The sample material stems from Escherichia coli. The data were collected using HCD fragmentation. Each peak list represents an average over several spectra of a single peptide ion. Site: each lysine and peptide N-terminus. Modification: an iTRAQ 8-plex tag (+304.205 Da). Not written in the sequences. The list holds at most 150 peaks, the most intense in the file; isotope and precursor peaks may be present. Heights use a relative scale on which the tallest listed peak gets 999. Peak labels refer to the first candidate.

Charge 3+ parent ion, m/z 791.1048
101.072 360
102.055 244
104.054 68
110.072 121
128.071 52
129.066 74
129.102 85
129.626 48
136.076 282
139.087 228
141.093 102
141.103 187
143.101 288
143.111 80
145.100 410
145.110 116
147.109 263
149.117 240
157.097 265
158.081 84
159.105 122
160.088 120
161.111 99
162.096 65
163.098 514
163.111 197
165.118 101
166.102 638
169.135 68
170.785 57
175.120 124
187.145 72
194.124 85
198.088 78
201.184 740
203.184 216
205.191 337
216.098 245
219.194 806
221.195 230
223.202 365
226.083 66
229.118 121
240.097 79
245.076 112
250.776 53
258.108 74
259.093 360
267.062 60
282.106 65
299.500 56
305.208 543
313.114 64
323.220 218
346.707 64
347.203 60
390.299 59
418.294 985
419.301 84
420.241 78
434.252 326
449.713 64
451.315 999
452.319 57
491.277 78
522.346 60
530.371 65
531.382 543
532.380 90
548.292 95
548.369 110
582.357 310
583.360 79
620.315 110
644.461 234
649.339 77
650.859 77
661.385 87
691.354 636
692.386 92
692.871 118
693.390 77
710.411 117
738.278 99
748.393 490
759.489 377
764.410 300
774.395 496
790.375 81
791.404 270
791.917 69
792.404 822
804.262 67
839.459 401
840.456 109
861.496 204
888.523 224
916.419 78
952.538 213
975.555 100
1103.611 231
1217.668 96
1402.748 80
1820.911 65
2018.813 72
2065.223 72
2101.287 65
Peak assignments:
101.072 imm Q
102.055 imm E
104.054 imm M
305.208 whole tag
347.203 y3-NH3++
390.299 a1+
418.294 b1+
419.301 b1+ isotope
420.241 y4++
451.315 y1+
452.319 y1+ isotope
531.382 b2+
532.380 b2+ isotope
582.357 y2+
583.360 y2+ isotope
644.461 b3+
710.411 y3+
759.489 b4+
839.459 y4+
840.456 y4+ isotope
888.523 b5+
952.538 y5+
975.555 b6+
1103.611 b7+
1217.668 b8+
1402.748 b10-NH3+
Possible sequences:
  IILDESQNTTIEQMK [almost certain]
Chemical formula: C88[13C]14H175N25[15N]2O34S; Calculated mass: 2370.2926 Da; Share of listed intensity explained: 31%; Cleavages seen: 13 of 14; From protein: PhoH-like protein (ybeZ, P0A9K3); Residues: 239-253; Protein's organism: Escherichia coli; Order not fixed by the main ion series: none